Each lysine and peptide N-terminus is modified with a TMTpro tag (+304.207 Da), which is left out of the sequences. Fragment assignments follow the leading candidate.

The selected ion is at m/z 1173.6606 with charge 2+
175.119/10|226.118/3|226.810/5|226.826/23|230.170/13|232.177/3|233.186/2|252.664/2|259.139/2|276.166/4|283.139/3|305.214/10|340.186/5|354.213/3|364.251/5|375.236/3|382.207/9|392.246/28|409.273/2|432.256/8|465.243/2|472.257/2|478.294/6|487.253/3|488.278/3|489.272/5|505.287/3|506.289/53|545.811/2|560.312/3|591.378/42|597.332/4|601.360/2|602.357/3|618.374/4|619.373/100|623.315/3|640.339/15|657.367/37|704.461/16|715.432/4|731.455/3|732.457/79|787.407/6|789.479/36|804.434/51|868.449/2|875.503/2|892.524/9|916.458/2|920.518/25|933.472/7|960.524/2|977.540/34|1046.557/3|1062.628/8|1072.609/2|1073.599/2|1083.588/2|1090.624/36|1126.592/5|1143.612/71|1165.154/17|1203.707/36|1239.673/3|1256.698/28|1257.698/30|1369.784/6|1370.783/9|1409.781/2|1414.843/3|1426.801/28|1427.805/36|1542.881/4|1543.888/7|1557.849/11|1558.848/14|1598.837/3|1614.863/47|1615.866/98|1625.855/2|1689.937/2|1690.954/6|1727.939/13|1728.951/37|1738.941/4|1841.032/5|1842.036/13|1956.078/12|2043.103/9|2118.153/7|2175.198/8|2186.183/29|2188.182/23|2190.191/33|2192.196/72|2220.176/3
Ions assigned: 175.119: y1+, 276.166: y2+, 375.236: y3+, 432.256: y4+, 560.312: y5+, 657.367: y6+, 804.434: y7+, 933.472: y8+, 1046.557: y9+, 1143.612: y10+, 1256.698: y11+, 1369.784: y12+, 1426.801: y13+, 1557.849: y14+, 1614.863: y15+, 1727.939: y16+, 1841.032: y17+, 392.246: b1+, 506.289: b2+, 619.373: b3+, 732.457: b4+, 789.479: b5+, 920.518: b6+, 977.540: b7+, 1090.624: b8+, 1203.707: b9+, 1542.881: b12+, 259.139: y2-NH3+, 640.339: y6-NH3+, 787.407: y7-NH3+, 916.458: y8-NH3+, 1126.592: y10-NH3+, 1239.673: y11-NH3+, 1409.781: y13-NH3+, 488.278: b2-H2O+, 601.360: b3-H2O+, 715.432: b4-NH3+, 1072.609: b8-H2O+, 1073.599: b8-NH3+, 364.251: a1+, 478.294: a2+, 591.378: a3+, 704.461: a4+, 892.524: a6+, 1062.628: a8+, 1165.154: parent-NH3++, 226.118: int. PQ, 283.139: int. PQG, 340.186: int. PLE, 382.207: int. PQGV, 487.253: int. PLEF, 305.214: cleaved tag, 1257.698: y11+ 13C, 1370.783: y12+ 13C, 1427.805: y13+ 13C, 1543.888: b12+ 13C, 1558.848: y14+ 13C
Rank 1: SNLIGMGILPLEFPQGVTR
Confidence in the match: 99%
Mods: only the fixed ones
Elemental formula: C100[13C]7H177N25[15N]2O29S
Mass error: -1.5 ppm
Bonds covered: 18 of 18
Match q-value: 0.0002
Stretches of unproven order: none

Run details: Peptides were produced with trypsin as the protease. Instrument | Orbitrap Fusion Lumos.